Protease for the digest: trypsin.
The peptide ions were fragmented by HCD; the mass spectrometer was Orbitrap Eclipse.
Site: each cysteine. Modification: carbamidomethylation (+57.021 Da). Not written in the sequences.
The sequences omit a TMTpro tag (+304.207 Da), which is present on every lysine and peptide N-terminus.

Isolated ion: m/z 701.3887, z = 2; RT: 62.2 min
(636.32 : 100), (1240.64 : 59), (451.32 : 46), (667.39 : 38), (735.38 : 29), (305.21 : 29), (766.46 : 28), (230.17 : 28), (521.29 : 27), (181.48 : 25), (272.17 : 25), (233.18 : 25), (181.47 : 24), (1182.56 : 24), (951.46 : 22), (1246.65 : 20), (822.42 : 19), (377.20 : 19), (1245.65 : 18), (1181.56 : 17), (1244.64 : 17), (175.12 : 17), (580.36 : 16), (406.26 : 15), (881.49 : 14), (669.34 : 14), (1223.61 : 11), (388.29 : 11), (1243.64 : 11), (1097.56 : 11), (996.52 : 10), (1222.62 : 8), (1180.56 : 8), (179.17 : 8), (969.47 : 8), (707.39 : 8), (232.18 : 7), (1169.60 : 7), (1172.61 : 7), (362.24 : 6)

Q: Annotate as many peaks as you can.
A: 451.32 (y1) | 580.36 (y2) | 667.39 (y3) | 766.46 (y4) | 881.49 (y5) | 996.52 (y6) | 406.26 (b1) | 521.29 (b2) | 636.32 (b3) | 735.38 (b4) | 822.42 (b5) | 951.46 (b6) | 707.39 (a4) | 305.21 (whole tag)

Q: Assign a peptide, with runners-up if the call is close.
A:
1. TDDVSEK - 99%